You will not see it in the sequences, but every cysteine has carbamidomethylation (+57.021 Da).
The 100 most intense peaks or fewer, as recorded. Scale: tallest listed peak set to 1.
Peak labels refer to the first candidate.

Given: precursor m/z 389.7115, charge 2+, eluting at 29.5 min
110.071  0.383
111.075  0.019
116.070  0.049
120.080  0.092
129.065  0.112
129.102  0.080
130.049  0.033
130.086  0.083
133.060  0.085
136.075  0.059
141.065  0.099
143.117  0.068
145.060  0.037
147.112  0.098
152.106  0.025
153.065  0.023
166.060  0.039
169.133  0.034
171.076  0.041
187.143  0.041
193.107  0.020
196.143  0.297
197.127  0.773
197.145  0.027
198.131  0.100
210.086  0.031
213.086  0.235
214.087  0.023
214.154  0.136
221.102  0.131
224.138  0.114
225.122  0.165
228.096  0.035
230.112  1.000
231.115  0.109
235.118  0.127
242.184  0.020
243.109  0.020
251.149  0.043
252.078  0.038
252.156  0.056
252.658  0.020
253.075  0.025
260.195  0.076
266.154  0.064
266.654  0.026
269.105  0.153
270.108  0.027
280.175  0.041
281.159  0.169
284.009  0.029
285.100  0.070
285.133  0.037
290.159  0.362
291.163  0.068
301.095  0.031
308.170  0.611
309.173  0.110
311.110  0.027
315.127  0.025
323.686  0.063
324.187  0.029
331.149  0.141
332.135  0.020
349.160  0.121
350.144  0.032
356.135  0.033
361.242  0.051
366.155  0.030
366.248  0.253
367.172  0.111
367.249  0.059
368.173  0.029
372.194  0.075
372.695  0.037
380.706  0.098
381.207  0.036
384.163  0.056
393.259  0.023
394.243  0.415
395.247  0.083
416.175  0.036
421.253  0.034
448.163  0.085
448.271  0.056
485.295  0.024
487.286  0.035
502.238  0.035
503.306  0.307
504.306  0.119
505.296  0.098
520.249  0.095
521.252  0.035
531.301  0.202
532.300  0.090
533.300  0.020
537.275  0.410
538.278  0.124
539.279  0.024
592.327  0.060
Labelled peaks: 133.060 is y1 +N | 230.112 is y2 +P | 367.172 is y3 +H | 537.275 is y5 +GL | 323.686 is b6++ | 213.086 is y2-NH3 | 349.160 is y3-H2O | 350.144 is y3-NH3 | 520.249 is y5-NH3 | 224.138 is b2-H2O | 225.122 is b2-NH3 | 281.159 is b3-H2O | 394.243 is b4-H2O | 531.301 is b5-H2O | 266.154 is b5-H2O++ | 214.154 is a2 | 380.706 is precursor-H2O++ | 308.170 is int. GLH | 421.253 is int. LGLH | 110.071 is imm(H) | 111.075 is imm(H) isotope | 214.087 is y2-NH3 isotope | 231.115 is y2 isotope | 266.654 is b5-H2O++ isotope | 309.173 is int. GLH isotope | 324.187 is b6++ isotope | 368.173 is y3 isotope | 381.207 is precursor-H2O++ isotope | 395.247 is b4-H2O isotope | 521.252 is y5-NH3 isotope | 532.300 is b5-H2O isotope | 533.300 is b5-H2O 2nd isotope | 538.278 is y5 isotope | 539.279 is y5 2nd isotope
First choice: QLGLHPN (90%)
PTMs: none
Monoisotopic mass: 777.4133 Da
Share of listed intensity explained: 50%
Cleavages seen: 4 of 6
Measured neutral mass: 777.408 Da
Residues the ladder does not order: Q1-L2, G3-L4

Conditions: Sample source (organism): Homo sapiens. The fragments were produced by HCD.